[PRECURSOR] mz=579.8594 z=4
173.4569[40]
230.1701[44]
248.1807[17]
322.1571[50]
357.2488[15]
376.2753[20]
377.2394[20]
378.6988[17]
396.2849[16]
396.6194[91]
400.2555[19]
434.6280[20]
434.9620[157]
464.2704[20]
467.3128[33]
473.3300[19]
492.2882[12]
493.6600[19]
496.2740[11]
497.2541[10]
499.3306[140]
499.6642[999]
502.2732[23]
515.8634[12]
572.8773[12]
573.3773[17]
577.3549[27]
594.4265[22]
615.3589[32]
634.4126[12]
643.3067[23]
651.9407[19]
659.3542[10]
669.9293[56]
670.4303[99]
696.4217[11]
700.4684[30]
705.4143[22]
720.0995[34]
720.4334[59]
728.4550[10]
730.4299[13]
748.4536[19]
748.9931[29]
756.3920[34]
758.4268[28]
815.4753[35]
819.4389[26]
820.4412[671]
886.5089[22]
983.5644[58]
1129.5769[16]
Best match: [+229.1629]-FSLQDPPN[+0.9840]K[+229.1629]K[+229.1629]PK[+229.1629]
Conf.: 99%
Modifications: a TMT 6/10/11-plex tag on the N-terminus, deamidation on N8, a TMT 6/10/11-plex tag on K9, a TMT 6/10/11-plex tag on K10 and a TMT 6/10/11-plex tag on K12
Monoisotopic mass: 2315.4024 Da
Mass error: +2.6 ppm
Bonds covered: 10 of 11
Protein match: UDP-glucose 6-dehydrogenase (UGDH, O60701)
Organism: Homo sapiens
Precursor neutral mass: 2315.408 Da
Peak assignments: tag ion at 230.17, y1 at 376.28, b1 at 377.24, y4 3+ at 396.62, y5 3+ at 434.96, b2 at 464.27, y6 3+ at 467.31, y2 at 473.33, y7 3+ at 499.66, b3 at 577.35, y4 2+ at 594.43, y5 2+ at 651.94, y6 2+ at 700.47, b4 at 705.41, y7 2+ at 748.99, b5 at 820.44, b8 at 1129.58

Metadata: Sampled organism(s): Homo sapiens. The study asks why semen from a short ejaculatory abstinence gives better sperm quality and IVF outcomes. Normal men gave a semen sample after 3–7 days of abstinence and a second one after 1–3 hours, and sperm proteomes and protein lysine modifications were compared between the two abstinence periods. The protein sample was treated with trypsin for digestion. The instrument in this experiment was Orbitrap Fusion; ions were fragmented by HCD.